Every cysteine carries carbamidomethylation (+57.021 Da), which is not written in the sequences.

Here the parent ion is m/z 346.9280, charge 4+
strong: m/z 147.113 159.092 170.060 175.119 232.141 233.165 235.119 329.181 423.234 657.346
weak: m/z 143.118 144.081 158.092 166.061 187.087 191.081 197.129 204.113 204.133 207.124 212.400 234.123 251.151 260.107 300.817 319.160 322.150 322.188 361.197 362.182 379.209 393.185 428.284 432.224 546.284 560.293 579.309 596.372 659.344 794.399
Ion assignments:
| m/z | ion |
|---|---|
| 158.092 | y1-NH3+ |
| 159.092 | imm W |
| 175.119 | y1+ |
| 207.124 | int. HP-CO |
| 235.119 | int. HP |
| 251.151 | int. IH |
| 322.150 | a2+ |
| 322.188 | y2+ |
| 329.181 | y5++ |
| 379.209 | int. QIH |
| 423.234 | y3+ |
| 560.293 | y4+ |
| 657.346 | y5+ |
| 794.399 | y6+ |
First choice: YWQIHPHTFR (99%)
Mods: none
Precursor error: -0.5 ppm
Bond coverage: 6 of 9
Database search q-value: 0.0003

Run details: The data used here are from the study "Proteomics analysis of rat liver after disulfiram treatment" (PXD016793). The material is from Rattus norvegicus. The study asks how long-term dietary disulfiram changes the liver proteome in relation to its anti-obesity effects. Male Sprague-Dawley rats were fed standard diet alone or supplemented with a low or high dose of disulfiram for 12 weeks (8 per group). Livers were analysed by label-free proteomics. Recorded for this sample: strain: Sprague-Dawley; material: liver; treatment: disulfiram; dose: 100 mg/kg body weight; medium: standard diet; time: 12 weeks. Digestion of the proteins employed trypsin. Recorded with HCD fragmentation (instrument: Q Exactive).